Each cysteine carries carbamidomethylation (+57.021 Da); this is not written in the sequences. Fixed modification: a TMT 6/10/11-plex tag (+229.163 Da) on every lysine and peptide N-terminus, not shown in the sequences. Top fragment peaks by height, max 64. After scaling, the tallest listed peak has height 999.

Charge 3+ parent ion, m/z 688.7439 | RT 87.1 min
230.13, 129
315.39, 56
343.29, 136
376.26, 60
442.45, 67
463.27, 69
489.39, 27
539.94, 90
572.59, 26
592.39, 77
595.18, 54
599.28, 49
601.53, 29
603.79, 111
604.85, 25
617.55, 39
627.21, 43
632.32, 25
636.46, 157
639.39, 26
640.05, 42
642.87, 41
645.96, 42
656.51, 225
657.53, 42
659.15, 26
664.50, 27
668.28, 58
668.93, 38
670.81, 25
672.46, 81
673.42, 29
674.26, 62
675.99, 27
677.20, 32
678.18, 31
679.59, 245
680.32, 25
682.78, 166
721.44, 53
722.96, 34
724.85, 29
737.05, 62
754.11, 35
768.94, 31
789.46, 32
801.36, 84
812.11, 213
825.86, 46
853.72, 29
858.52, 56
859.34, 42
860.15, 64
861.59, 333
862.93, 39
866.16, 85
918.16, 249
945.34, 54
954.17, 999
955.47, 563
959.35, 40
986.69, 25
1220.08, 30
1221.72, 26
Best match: IVSSIEQKEESK
Confidence: confident, 99%
Modifications: only the fixed ones
Molecular formula: C82[13C]12H161N18[15N]3O29
Calculated monoisotopic mass: 2063.2083 Da
Matched intensity: 29%
Bonds covered: 8 of 11
Protein match: 14-3-3 protein epsilon (PAPYR_2795, A0ABQ8UP39)
Location: 64-75
Taxon: Paratrimastix pyriformis
Observed mass: 2063.210 Da
Annotated peaks: 861.59 = y11(2+), 812.11 = y10(2+), 682.78 = parent-18(3+), 343.29 = b1, 603.79 = y6(2+), 539.94 = y5(2+), 801.36 = b10(2+), 672.46 = b8(2+), 592.39 = y3, 463.27 = y2, 442.45 = b2, 737.05 = b9(2+), 376.26 = y1, 858.52 = b6, 721.44 = y4, 986.69 = b7

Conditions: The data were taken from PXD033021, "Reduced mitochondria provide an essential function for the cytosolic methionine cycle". Sample: Paratrimastix pyriformis. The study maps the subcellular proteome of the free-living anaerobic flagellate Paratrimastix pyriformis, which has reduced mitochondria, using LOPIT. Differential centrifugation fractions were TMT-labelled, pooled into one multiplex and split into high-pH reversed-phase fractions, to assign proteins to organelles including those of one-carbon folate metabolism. Experimental condition: material: cells; tmt channels: differential centrifugation subcellular fractions (LOPIT). Protein digestion was performed with trypsin. Instrument: Orbitrap Fusion, CID. The fragment scans are low resolution (about ±0.5 m/z).